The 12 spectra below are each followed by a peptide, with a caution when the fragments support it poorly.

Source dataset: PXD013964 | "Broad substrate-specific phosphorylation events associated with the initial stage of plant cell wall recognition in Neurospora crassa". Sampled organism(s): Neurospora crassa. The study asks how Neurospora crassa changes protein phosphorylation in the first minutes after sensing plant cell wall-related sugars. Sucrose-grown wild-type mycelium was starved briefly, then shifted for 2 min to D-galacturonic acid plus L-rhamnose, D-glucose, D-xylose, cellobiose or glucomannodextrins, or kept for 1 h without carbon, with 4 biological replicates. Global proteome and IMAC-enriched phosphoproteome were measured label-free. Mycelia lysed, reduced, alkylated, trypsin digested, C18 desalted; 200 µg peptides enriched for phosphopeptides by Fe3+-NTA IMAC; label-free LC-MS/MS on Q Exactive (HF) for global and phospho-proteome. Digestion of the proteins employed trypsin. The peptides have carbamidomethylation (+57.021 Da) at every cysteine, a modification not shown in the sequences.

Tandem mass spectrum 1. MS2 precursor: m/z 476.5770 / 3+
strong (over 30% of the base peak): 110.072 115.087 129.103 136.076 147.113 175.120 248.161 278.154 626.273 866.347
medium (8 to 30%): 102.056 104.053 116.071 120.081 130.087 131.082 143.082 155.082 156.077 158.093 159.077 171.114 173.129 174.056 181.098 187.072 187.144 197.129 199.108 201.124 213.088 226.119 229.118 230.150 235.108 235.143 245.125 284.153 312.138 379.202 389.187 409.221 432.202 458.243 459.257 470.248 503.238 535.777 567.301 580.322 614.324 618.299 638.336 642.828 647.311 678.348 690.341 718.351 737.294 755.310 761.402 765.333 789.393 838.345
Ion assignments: -
Proposed sequence: no reliable match

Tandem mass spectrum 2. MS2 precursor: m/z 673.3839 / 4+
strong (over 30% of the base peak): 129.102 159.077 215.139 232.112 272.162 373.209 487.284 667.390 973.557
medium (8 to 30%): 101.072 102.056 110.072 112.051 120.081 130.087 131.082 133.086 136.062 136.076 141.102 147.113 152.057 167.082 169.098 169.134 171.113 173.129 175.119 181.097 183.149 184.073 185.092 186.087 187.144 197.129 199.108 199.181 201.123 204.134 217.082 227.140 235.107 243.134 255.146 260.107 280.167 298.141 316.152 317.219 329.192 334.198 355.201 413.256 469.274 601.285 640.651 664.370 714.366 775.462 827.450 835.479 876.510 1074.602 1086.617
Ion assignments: -
Proposed sequence: unassigned

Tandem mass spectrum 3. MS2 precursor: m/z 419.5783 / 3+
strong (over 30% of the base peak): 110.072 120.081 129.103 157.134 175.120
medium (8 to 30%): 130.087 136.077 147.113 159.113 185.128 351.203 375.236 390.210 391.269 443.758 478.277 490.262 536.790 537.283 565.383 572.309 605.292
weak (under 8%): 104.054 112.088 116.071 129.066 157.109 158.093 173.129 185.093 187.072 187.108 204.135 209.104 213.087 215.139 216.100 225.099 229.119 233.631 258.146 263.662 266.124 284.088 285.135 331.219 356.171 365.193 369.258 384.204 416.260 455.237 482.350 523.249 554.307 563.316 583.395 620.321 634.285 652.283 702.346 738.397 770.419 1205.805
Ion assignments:
175.120 → y(1)
390.210 → y(3)
537.283 → y(4)
369.258 → b(3)
482.350 → b(4)
583.395 → b(5)
157.109 → y(1)-H2O
158.093 → y(1)-NH3
120.081 → b(2)-NH3^2
565.383 → b(5)-H2O
110.072 → imm(H)
112.088 → imm(R-NH3)
Proposed sequence: RVLLTHFSQR [highly likely]
Explained intensity: 40%
Residues the ladder does not order: R1-L3, S8-Q9

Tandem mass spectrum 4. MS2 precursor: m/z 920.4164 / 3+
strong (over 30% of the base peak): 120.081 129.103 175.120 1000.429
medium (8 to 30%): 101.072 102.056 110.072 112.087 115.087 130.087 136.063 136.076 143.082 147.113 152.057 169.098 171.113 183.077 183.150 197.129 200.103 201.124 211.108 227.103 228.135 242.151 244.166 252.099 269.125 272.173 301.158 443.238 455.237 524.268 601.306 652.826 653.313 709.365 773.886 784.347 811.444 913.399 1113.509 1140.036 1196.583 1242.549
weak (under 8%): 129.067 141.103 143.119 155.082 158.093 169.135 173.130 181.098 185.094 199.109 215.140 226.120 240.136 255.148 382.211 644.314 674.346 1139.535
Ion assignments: -
Proposed sequence: no reliable match

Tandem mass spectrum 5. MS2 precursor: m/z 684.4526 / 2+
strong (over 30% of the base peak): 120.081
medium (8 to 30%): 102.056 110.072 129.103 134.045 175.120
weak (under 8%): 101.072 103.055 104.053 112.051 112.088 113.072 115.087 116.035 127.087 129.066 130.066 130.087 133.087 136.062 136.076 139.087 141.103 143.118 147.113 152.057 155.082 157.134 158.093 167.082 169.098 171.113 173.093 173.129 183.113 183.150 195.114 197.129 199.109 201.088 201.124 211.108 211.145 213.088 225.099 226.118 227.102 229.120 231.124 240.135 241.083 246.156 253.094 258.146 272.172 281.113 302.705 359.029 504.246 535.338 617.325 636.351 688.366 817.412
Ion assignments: -
Proposed sequence: no reliable match

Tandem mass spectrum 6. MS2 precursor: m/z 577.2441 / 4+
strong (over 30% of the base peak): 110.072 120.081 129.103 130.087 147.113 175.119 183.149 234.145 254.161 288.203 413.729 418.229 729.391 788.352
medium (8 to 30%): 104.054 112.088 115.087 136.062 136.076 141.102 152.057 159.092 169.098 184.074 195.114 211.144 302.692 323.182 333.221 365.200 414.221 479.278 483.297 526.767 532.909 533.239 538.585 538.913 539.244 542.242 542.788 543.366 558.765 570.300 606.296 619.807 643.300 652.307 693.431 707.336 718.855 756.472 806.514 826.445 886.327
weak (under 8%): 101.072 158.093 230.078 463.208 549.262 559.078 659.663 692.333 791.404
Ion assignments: -
Proposed sequence: no confident match

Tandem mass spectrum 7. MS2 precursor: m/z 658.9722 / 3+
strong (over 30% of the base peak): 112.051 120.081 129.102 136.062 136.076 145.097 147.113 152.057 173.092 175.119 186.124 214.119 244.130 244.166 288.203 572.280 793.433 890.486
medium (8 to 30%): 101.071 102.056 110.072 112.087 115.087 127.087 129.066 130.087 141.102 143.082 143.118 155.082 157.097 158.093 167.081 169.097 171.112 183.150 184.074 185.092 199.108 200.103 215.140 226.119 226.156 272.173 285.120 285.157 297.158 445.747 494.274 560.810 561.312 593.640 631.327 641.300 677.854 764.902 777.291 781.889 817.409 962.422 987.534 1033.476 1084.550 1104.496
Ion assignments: -
Proposed sequence: not identified

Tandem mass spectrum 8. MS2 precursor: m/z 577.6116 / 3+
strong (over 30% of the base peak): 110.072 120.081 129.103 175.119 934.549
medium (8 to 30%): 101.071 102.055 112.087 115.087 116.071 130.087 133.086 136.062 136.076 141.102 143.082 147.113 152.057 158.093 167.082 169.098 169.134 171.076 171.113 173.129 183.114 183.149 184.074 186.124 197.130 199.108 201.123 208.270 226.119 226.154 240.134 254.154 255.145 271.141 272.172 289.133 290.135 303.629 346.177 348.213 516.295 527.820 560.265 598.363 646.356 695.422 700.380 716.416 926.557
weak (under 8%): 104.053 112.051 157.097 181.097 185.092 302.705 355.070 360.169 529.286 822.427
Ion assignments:
175.119 → y(1)
272.172 → y(2)
516.295 → y(4)
700.380 → y(6)
186.124 → b(3)^2
158.093 → y(1)-NH3
255.145 → y(2)-NH3
101.071 → imm(Q)
112.087 → imm(R-NH3)
120.081 → imm(F)
136.076 → imm(Y)
Proposed sequence: RLTYTT[+79.9663]SQPSPFPR [less likely] / RLTYTTS[+79.9663]QPSPFPR [less likely] / RLTYT[+79.9663]TSQPSPFPR [less likely] / RLTY[+79.9663]TTSQPSPFPR [less likely]

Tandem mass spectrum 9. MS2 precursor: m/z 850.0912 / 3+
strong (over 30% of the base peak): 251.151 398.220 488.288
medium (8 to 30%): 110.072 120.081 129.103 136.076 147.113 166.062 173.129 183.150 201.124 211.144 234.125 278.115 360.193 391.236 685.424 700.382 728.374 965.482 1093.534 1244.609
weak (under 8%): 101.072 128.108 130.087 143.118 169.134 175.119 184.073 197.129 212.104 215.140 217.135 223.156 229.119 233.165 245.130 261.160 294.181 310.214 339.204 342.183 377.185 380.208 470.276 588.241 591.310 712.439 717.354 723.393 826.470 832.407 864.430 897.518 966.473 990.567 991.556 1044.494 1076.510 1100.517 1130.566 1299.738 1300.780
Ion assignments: -
Proposed sequence: no confident match

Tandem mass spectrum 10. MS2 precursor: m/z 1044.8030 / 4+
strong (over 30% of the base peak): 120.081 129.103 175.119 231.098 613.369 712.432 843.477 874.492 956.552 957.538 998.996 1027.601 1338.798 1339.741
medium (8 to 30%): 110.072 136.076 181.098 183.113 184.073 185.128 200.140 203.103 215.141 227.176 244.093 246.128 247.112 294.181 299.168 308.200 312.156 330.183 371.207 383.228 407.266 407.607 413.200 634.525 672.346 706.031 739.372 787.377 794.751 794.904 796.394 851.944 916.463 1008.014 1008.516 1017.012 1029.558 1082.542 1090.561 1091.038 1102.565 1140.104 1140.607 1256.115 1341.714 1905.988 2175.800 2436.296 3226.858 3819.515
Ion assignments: -
Proposed sequence: none found

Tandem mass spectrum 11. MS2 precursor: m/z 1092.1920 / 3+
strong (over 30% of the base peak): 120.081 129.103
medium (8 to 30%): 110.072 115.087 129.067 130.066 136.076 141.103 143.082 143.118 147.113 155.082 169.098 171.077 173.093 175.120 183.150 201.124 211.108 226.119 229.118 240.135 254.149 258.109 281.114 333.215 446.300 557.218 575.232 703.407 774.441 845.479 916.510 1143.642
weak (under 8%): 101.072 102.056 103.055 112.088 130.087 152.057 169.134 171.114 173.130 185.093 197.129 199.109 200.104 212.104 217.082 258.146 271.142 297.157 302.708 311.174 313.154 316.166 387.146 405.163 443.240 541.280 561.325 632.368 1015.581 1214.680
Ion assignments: -
Proposed sequence: no reliable match

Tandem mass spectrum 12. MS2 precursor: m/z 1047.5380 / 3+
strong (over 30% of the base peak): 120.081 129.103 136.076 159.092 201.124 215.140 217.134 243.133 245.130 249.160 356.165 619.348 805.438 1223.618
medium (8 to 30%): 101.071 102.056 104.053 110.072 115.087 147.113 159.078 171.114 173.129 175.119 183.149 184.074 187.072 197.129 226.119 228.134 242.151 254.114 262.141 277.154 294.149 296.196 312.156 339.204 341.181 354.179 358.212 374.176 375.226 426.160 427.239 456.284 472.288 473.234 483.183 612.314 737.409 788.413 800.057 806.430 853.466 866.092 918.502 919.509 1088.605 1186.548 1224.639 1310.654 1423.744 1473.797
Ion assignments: -
Proposed sequence: no confident match